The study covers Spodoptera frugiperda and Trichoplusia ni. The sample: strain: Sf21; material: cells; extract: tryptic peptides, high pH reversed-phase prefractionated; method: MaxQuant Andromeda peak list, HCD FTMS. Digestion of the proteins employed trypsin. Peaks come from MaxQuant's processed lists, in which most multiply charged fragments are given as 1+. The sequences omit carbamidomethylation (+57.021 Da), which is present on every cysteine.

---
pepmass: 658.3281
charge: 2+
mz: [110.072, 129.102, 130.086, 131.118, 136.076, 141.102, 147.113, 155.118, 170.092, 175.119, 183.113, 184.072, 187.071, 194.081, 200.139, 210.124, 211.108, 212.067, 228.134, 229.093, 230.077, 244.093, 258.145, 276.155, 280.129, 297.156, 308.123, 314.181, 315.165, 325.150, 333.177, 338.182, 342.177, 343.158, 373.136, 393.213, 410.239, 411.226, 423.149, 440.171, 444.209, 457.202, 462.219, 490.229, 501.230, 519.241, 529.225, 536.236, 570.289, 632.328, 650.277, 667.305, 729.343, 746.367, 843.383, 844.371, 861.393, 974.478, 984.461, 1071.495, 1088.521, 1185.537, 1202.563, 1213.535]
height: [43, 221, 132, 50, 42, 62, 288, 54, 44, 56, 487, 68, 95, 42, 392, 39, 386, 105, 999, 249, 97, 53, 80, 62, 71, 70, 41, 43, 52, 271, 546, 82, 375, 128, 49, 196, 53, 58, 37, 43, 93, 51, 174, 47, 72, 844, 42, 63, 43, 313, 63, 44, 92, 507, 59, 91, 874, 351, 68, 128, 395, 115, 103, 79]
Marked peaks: 147.113: y1 +K; 276.155: y2 +E; 333.177: y3 +G; 462.219: y4 +E; 519.241: y5 +G; 632.328: y6 +L; 746.367: y7 +N; 861.393: y8 +D; 974.478: y9 +L; 1088.521: y10 +N; 1202.563: y11 +N; 228.134: b2 +LN; 342.177: b3 +N; 570.289: b5 +LD; 129.102: y1-H2O; 130.086: y1-NH3; 258.145: y2-H2O; 315.165: y3-H2O; 444.209: y4-H2O; 501.230: y5-H2O; 729.343: y7-NH3; 843.383: y8-H2O; 844.371: y8-NH3; 1071.495: y10-NH3; 1185.537: y11-NH3; 210.124: b2-H2O; 211.108: b2-NH3; 325.150: b3-NH3; 667.305: b6-NH3; 200.139: a2; 314.181: a3; 187.071: GE internal; 229.093: NN internal; 230.077: DN internal; 244.093: GEG internal; 373.136: GEGE internal; 457.202: NNLD internal
ID: LNNLDNLGEGEK
Certainty: 0.99
Also possible: none
Modifications: none | Molecular formula: C54H90N16O22 | Calculated mass: 1314.6416 Da | Precursor mass error: +0.1 ppm | Cleavages seen: 11 of 11 | Precursor neutral mass: 1314.642 Da